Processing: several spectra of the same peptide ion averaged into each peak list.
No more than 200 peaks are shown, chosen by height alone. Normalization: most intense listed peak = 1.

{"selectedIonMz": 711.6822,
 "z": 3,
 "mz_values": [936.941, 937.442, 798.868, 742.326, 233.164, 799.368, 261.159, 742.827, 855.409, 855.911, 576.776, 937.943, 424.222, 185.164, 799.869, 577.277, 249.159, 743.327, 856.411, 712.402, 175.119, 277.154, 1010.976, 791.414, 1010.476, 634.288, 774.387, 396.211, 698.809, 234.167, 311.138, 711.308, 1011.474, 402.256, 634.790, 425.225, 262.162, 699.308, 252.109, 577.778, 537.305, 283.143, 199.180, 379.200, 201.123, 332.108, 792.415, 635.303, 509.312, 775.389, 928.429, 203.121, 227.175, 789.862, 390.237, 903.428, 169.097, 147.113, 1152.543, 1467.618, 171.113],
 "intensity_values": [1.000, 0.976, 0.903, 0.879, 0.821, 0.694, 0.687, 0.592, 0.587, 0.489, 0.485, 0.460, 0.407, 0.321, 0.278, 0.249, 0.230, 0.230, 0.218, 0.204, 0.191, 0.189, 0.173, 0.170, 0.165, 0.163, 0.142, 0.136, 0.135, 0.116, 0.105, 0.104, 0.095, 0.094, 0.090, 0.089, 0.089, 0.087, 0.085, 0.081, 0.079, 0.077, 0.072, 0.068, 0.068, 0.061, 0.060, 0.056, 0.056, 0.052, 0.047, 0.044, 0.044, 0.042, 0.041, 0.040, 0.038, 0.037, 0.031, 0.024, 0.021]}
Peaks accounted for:
175.119 → y1
199.180 → int. LI-CO
201.123 → int. IS
227.175 → int. LI
233.164 → a2
234.167 → a2 M+1
249.159 → int. YL-CO
261.159 → b2
262.162 → b2 M+1
277.154 → int. YL
283.143 → int. FY-CO
311.138 → int. FY
332.108 → int. SED
390.237 → int. YLI
396.211 → y6^2
402.256 → y3
424.222 → b3
425.225 → b3 M+1
509.312 → a4
537.305 → b4
576.776 → y9^2
577.277 → y9^2 M+1
577.778 → y9^2 M+2
634.288 → y10^2
634.790 → y10^2 M+1
698.809 → y11^2
699.308 → y11^2 M+1
742.326 → y12^2
742.827 → y12^2 M+1
743.327 → y12^2 M+2
774.387 → y6-NH3
775.389 → y6-NH3 M+1
789.862 → y13-H2O^2
791.414 → y6
792.415 → y6 M+1
798.868 → y13^2
799.368 → y13^2 M+1
799.869 → y13^2 M+2
855.409 → y14^2
855.911 → y14^2 M+1
856.411 → y14^2 M+2
903.428 → y7-NH3
928.429 → y15-NH3^2
936.941 → y15^2
937.442 → y15^2 M+1
937.943 → y15^2 M+2
1010.476 → y16^2
1010.976 → y16^2 M+1
1011.474 → y16^2 M+2
1152.543 → y9
Best match: LFYLISEDMTEPYEARR
Estimated confidence: very high
Competing matches: none
Modifications: none; Theoretical neutral mass: 2132.0248 Da; Explained intensity: 93%; Backbone bonds with an ion: 11 of 16; Organism: Escherichia coli; Order not shown by the fragments: M9-E11, P12-E14, A15-R16

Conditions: Organism(s): Escherichia coli. These are HCD spectra.